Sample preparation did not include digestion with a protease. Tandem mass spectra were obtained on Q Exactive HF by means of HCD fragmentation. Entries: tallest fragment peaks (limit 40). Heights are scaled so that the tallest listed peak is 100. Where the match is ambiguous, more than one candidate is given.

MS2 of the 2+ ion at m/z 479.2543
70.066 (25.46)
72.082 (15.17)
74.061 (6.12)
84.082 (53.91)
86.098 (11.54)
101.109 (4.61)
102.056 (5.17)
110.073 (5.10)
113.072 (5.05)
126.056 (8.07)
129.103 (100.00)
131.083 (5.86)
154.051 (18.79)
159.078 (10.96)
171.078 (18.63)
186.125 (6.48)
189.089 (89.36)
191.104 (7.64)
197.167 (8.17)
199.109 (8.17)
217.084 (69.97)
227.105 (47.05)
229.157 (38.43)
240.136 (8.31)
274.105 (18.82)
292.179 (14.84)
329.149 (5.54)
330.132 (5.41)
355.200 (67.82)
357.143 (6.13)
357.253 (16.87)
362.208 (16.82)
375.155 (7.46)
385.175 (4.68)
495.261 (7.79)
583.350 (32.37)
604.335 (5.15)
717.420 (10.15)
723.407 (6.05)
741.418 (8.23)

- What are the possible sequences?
  SEGTPEKPL (firm, 99%)

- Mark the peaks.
  70.066,P immonium
74.061,T immonium
84.082,K-NH3 immonium
86.098,L/I immonium
101.109,K immonium
102.056,E immonium
131.083,internal GT-CO
159.078,internal GT
189.089,a2+
199.109,internal TP
217.084,b2+
227.105,internal PE
229.157,y2+
274.105,b3+
292.179,y5++
355.200,internal PEK
357.143,b4-H2O+
357.253,y3+
362.208,y7-H2O++
375.155,b4+
385.175,internal EGTP
583.350,y5+
723.407,y7-H2O+
741.418,y7+

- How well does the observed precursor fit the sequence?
  That is an error of +13.1 ppm, since the calculated m/z is 479.2480.